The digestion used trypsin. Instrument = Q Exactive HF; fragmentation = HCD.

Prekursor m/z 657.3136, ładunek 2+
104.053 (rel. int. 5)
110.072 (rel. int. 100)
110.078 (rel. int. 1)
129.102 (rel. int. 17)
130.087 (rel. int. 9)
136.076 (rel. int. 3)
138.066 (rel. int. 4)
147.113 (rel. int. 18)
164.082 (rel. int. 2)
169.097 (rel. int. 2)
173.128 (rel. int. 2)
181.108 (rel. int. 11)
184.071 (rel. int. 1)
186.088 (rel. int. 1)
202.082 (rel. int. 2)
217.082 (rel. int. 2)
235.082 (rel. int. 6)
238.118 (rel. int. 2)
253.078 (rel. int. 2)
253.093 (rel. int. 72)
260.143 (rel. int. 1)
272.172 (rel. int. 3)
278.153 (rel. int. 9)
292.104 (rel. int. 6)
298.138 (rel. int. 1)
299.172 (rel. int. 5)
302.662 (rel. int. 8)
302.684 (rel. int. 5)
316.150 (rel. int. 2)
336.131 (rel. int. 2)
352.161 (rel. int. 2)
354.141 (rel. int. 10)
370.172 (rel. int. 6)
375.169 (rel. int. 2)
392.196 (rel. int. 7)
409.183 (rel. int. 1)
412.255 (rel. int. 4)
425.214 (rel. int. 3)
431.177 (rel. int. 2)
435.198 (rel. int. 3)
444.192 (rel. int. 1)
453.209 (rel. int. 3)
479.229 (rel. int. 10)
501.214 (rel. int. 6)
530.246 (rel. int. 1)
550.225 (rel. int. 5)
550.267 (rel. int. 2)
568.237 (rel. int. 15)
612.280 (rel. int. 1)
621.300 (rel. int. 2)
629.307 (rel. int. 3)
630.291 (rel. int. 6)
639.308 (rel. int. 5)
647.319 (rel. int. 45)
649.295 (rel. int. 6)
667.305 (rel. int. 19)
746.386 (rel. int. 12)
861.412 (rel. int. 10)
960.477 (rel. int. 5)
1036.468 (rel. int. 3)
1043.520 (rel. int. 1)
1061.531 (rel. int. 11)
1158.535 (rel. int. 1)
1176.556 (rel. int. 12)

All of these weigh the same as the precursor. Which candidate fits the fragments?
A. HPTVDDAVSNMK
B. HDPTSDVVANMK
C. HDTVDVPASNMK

Best fit: C

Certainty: confident, 99%
Peaks accounted for: 104.05: immonium M, 110.07: immonium H, 129.10: y1-18, 130.09: y1-17, 147.11: y1, 169.10: int(PA), 184.07: int(SN-18), 202.08: int(SN), 217.08: int(DT), 235.08: b2-18, 253.09: b2, 260.14: y2-18, 278.15: y2, 298.14: int(DTV-18), 316.15: int(DTV), 336.13: b3-18, 354.14: b3, 370.17: int(PASN), 375.17: y3-17, 392.20: y3, 425.21: a4, 431.18: int(DTVD), 435.20: b4-18, 453.21: b4, 479.23: y4, 501.21: int(PASNM), 550.23: b5-18, 550.27: y5, 568.24: b5, 629.31: y6-18, 630.29: y6-17, 639.31: a6, 647.32: y6, 649.30: b6-18, 667.31: b6, 746.39: y7, 861.41: y8, 960.48: y9, 1036.47: b10, 1043.52: y10-18, 1061.53: y10, 1176.56: y11